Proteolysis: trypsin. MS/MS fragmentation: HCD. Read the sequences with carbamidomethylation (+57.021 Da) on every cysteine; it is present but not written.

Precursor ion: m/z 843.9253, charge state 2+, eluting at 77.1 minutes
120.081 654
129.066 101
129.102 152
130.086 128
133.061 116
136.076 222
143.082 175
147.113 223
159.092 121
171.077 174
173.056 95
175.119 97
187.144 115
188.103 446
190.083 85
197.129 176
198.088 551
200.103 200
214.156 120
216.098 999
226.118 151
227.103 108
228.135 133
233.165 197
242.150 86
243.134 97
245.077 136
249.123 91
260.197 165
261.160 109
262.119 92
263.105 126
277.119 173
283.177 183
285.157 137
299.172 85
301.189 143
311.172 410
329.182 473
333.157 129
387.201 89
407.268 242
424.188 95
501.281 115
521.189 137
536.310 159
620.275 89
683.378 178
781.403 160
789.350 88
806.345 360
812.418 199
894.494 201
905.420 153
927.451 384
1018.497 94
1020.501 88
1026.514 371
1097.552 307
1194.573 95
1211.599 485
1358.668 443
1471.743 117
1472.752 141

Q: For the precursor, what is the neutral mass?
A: Applying (m/z − 1.00728) × 2 yields 1685.836 Da.

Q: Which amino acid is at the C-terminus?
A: The residue is lysine (K).

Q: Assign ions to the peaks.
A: 147.113 y1 +K, 260.197 y2 +I, 407.268 y3 +F, 536.310 y4 +E, 683.378 y5 +F, 812.418 y6 +E, 927.451 y7 +D, 1026.514 y8 +V, 1097.552 y9 +A, 1211.599 y10 +N, 1358.668 y11 +F, 1471.743 y12 +L, 216.098 b2 +NT, 329.182 b3 +L, 129.102 y1-H2O, 130.086 y1-NH3, 1194.573 y10-NH3, 198.088 b2-H2O, 311.172 b3-H2O, 188.103 a2, 301.189 a3, 233.165 LF-CO internal, 245.077 DE internal, 249.123 EF-CO internal, 261.160 LF internal, 262.119 FN internal, 277.119 EF internal, 285.157 NAV internal, 333.157 FNA internal, 424.188 FEF internal, 521.189 DEFE internal, 120.081 imm(F), 1472.752 y12+i

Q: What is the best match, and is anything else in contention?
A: NTLFNAVDEFEFIK
Match confidence: high, 99%
Other candidates: none
Probably co-isolated: AQVQVVAGTNTVLEVLVGESTCPR (3+), giving 175.119 y1, 200.103 b2, 299.172 b3, 806.345 y7, 905.420 y8, 1018.497 y9